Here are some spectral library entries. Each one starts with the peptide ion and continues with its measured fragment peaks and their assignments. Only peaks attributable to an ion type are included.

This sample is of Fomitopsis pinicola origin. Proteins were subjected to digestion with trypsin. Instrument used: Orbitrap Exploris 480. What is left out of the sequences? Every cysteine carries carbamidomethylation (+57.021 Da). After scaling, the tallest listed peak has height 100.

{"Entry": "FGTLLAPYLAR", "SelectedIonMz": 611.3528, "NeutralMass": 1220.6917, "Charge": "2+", "mz": [690.397,803.476,120.081,619.359,175.119,288.135,306.145,136.076], "relInt": [100.00,97.48,72.37,70.66,57.92,39.92,38.28,35.26], "assignment": ["y6","y7","immonium F","y5","y1","b3-H2O","b3","immonium Y"]}
Posterior probability: 99%

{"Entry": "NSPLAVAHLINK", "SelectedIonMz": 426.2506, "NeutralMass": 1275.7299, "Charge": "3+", "mz": [183.149,174.087,865.529,129.102,202.083,211.143,433.265,359.227,261.156,695.420,489.808,624.388,147.113,794.488,143.118,282.183,487.325,397.746,312.696,322.188,185.128,157.134,374.240,130.087,348.215,978.610,171.112,538.337,379.208,308.170,209.105,251.151], "relInt": [100.00,74.46,67.33,48.39,43.87,38.06,37.62,33.13,30.66,28.91,28.83,28.08,27.98,23.71,23.06,22.96,22.94,22.80,17.65,17.15,16.78,16.04,15.60,15.19,14.94,14.72,11.71,11.32,10.41,10.29,8.81,8.09], "assignment": ["int(PL-CO)","a2","y8","y1-H2O","b2","int(PL)","y8(2+)","y10(3+)","y2","y6","y9(2+)","y5","y1","y7","int(AV-CO)","int(PLA)","y4","y7(2+)","y5(2+)","int(AHL)","int(LA)","int(LA-CO)","y3","y1-NH3","y6(2+)","y9","int(AV)","y10(2+)","int(AVAH)","int(VAH)","int(AH)","int(HL)"]}
Posterior probability: 99%